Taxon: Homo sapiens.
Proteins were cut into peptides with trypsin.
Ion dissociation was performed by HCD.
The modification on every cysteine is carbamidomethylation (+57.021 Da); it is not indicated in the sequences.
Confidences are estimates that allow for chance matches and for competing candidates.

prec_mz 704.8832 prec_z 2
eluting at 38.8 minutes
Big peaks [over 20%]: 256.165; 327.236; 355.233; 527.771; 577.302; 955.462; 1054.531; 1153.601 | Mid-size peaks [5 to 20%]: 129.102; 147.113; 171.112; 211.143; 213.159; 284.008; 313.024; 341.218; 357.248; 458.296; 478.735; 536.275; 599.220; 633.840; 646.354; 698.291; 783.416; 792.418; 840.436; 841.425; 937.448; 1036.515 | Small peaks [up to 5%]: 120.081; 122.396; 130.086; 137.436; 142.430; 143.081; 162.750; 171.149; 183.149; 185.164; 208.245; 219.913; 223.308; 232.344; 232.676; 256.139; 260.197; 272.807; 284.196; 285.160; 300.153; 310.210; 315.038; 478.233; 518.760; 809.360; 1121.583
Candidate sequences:
#1 AAIVVN(+0.98)GHGMTPLK | 99%
PTMs: deamidation on N6
Monoisotopic mass: 1407.7544 Da
Precursor error: -1.8 ppm
Backbone bonds with an ion: 11 of 13
Protein's organism: Homo sapiens
Observed mass: 1407.752 Da
Residues the ladder does not order: G9-M10
Ions assigned:
955.462 → y9
256.165 → b3
1054.531 → y10
355.233 → b4
577.302 → y11++
527.771 → y10++
327.236 → a4
1153.601 → y11
211.143 → int(PL)
840.436 → y8
357.248 → y3
646.354 → y6
147.113 → y1
458.296 → y4
633.840 → y12++
1036.515 → y10-H2O
937.448 → y9-H2O
783.416 → y7
129.102 → y1-H2O
213.159 → int(IV)
478.233 → y9++
185.164 → int(IV-CO)
260.197 → y2
130.086 → y1-NH3
518.760 → y10-H2O++
284.196 → int(AIV)
143.081 → b2
183.149 → int(PL-CO)